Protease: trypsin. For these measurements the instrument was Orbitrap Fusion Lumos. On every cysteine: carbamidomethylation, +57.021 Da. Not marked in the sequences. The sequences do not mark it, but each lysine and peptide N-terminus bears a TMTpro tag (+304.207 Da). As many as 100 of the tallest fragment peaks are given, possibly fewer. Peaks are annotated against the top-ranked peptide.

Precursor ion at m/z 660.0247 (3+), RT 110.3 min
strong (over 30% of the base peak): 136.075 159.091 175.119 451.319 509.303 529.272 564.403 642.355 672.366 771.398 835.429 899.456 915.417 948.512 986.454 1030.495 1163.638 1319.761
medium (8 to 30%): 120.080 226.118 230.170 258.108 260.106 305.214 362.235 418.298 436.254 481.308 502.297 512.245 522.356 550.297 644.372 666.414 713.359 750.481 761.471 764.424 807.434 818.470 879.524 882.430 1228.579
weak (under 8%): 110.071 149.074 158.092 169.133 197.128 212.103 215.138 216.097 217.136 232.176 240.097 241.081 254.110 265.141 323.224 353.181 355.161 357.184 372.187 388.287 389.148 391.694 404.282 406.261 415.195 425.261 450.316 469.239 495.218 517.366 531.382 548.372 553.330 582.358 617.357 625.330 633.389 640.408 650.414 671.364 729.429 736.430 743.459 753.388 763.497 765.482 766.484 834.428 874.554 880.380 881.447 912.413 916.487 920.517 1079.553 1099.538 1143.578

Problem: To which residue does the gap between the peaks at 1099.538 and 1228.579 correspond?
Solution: Gap: 129.041 | Match: glutamate (E) | Residue mass: 129.043

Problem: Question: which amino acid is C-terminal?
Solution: It is lysine (K).

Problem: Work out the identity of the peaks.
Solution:
- imm(Y), 136.075
- imm(W), 159.091
- whole tag, 305.214
- b1, 436.254
- y1, 451.319
- b2, 550.297
- y2, 564.403
- b3, 713.359
- y3, 750.481
- y4, 879.524
- b5, 915.417
- b6, 986.454
- b7, 1099.538
- b8, 1228.579

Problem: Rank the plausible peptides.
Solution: MNYSDAIEWLK
Certainty: confident, 99%
Looks chimeric with: GFYYLMQELPQER [z=3] - y1 175.119, b2 509.303, y4 529.272, y5 642.355, b3 672.366, y6 771.398, b4 835.429, y7 899.456, b5 948.512, y8 1030.495, b6 1079.553, y9 1143.578